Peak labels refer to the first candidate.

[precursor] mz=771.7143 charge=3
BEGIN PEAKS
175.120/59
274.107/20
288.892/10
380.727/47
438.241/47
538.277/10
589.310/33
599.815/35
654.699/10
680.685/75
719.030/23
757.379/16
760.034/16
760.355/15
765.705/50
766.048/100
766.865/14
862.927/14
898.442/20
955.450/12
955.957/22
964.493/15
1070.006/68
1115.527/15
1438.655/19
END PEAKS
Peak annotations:
- 175.120: y1
- 274.107: b3
- 380.727: y6++
- 438.241: y7++
- 599.815: y10++
- 680.685: y18+++
- 719.030: y19+++
- 765.705: precursor-H2O+++
- 766.048: precursor-NH3+++
- 862.927: y15-NH3++
- 898.442: y16-NH3++
- 955.450: y17-NH3++
- 955.957: y17-NH3++ M+1
- 1070.006: b20++
- 1115.527: b11
- 1438.655: b14
Proposed peptides: {"ASDLNAENSGRPPEDRETAKR": 0.90}
Precursor error: +4.6 ppm; Bond coverage: 6 of 20; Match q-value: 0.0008; Taxon: Acididesulfobacillus acetoxydans; Neutral mass: 2312.121 Da; Order taken from the database: A1-S2, L4-R11, P12-E14, R16-K20

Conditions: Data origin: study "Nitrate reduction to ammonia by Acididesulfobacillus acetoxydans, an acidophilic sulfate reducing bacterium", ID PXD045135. The origin of the sample is Acididesulfobacillus acetoxydans. Recorded for this sample: strain: DSM 29876; material: cells; medium: anoxic basal medium with glycerol and yeast extract; time: mid-exponential phase; treatment: sulfate as electron acceptor (20 mM sulfate). The proteins underwent trypsin digestion. Fragmentation: HCD; instrument: Orbitrap Exploris 480.